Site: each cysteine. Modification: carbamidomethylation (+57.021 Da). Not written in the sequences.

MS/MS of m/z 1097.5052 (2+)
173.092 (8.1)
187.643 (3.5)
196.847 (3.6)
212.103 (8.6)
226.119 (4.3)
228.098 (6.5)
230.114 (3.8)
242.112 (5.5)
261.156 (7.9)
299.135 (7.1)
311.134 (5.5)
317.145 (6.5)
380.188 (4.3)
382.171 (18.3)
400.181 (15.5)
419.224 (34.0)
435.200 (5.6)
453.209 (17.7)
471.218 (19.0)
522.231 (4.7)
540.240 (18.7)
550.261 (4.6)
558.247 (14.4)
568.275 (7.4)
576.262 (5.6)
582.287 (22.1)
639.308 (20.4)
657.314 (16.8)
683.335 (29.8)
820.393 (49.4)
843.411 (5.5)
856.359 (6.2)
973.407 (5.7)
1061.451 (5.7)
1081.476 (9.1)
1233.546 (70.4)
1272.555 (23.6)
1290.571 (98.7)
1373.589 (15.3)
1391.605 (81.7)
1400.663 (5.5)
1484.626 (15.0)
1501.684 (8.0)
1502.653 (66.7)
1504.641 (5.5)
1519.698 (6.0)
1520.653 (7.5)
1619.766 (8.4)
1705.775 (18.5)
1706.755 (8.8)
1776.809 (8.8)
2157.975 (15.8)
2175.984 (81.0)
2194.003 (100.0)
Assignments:
173.092: b2
212.103: b3-H2O
230.114: b3
242.112: int. GPS
261.156: y2
299.135: b4-H2O
317.145: b4
400.181: b5-H2O
419.224: y4
471.218: b6-H2O
558.247: b7-H2O
576.262: b7
582.287: y5
657.314: b8-H2O
683.335: y6
820.393: y7
1233.546: y11
1272.555: y12-H2O
1290.571: y12
1391.605: y13
1502.653: y14-NH3
1705.775: y16
1776.809: y17
2194.003: p
Putative peptide: ATGSTASVQTGPSNDHTYGTNK (0.99)
Mods: none | Formula: C89H140N28O37 | Matched intensity: 68% | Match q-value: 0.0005 | Source protein: Uncharacterized protein (NEMVEDRAFT_v1g198667, A7RL30) | Protein's organism: Nematostella vectensis | Order not fixed by the main ion series: A1-T2, V8-Q9, P12-D15, G19-T20, N21-K22

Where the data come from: Organism(s): Nematostella vectensis. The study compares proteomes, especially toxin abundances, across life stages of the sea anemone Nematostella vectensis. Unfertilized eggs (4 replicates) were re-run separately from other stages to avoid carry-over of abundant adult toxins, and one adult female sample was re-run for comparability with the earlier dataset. Protein cleavage by trypsin. The instrument was Q Exactive. Fragments with a clear isotope pattern were recalculated as singly charged ions.